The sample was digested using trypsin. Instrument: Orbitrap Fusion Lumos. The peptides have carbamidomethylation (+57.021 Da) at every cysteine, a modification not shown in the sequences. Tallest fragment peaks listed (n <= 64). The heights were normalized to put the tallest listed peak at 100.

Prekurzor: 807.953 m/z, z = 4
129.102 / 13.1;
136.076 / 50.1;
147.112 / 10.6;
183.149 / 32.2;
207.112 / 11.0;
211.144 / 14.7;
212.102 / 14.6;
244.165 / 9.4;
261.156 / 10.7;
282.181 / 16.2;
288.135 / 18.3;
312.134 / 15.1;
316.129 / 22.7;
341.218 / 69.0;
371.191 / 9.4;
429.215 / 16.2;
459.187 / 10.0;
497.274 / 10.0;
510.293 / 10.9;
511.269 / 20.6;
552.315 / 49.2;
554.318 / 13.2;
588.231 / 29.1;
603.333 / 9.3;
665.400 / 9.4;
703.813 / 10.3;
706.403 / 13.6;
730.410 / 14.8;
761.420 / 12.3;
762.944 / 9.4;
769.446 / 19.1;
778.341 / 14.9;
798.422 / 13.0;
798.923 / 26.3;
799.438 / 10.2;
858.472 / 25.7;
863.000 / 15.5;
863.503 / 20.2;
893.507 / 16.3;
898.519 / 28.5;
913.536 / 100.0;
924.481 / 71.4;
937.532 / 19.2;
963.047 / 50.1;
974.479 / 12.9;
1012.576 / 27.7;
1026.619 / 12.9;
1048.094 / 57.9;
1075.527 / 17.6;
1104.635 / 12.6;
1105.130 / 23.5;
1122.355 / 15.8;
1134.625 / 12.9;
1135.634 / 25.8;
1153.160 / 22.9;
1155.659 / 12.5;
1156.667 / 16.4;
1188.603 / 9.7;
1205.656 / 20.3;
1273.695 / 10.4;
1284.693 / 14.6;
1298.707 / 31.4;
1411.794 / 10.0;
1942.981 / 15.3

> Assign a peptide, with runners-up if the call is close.
YN[Deamidated]GKLIAYPIAVEALSLIYNKDLLPNPPK
Estimated probability: 95%

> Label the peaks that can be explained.
147.112 y1, 244.165 y2, 341.218 y3, 552.315 y5, 665.400 y6, 893.507 y8, 1298.707 y11, 1411.794 y12, 706.403 y12(2+), 762.944 y13(2+), 863.000 y15(2+), 898.519 y16(2+), 963.047 y17(2+), 1012.576 y18(2+), 1048.094 y19(2+), 1104.635 y20(2+), 1153.160 y21(2+), 761.420 b7, 924.481 b8, 511.269 b9(2+), 1134.625 b10, 1205.656 b11, 603.333 b11(2+), 129.102 y1-H2O, 1273.695 b23-H2O(2+), 183.149 int PI-CO, 211.144 int PI, 212.102 int PN, 282.181 int PIA, 371.191 int AVEA, 510.293 int PIAVE, 136.076 immonium Y, 863.503 y15(2+) M+1, 1105.130 y20(2+) M+1

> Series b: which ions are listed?
b7, b8, b9, b10 and b11.

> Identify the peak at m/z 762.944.
m/z 762.944 represents y13(2+), namely the last 13 residues (LIYNKDLLPNPPK), charge 2+.